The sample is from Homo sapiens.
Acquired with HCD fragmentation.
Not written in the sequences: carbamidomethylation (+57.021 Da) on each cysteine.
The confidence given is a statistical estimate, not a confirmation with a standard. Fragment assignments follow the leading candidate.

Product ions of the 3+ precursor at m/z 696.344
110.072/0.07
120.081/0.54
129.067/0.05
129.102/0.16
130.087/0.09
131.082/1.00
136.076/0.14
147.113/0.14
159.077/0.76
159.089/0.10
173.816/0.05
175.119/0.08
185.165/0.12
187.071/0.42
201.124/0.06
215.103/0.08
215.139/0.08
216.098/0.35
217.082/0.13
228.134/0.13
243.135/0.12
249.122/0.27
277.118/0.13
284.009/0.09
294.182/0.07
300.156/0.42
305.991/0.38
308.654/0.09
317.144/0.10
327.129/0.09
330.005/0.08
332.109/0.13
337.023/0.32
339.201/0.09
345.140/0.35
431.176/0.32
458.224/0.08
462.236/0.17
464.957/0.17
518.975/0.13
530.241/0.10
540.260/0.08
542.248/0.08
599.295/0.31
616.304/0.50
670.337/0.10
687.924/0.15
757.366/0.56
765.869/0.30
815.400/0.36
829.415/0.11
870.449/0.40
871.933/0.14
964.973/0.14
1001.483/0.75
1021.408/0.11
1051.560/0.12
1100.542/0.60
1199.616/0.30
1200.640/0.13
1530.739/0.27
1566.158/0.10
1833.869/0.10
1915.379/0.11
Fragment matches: y1+ +K (147.11); y3+ +WE (462.24); y4+ +H (599.30); y4++ (300.16); y5+ +A (670.34); y6+ +S (757.37); y7+ +L (870.45); y8+ +M (1001.48); y9+ +V (1100.54); y10+ +V (1199.62); y13+ +DSE (1530.74); y13++ (765.87); y14++ +V (815.40); y15++ +L (871.93); y17++ +GE (964.97); b2+ +SA (159.08); b3+ +G (216.10); b4+ +E (345.14); b5+ +L (458.22); y1-H2O+ (129.10); y1-NH3+ (130.09); b4-H2O+ (327.13); a2+ (131.08); a4+ (317.14); int AG (129.07); int GE (187.07); int LS (201.12); int VD (215.10); int EL-CO (215.14); int SE (217.08); int EL (243.14); int DSE (332.11); int VDSE (431.18); H immonium (110.07); W immonium (159.09)
First choice: SAGELVDSEVVMLSAHWEK (confidence 0.99)
PTMs: none
Monoisotopic mass: 2086.0041 Da
Share of listed intensity explained: 67%
Species: Homo sapiens
Neutral mass: 2086.010 Da
Stretches of unproven order: S1-A2, D7-E9, W17-E18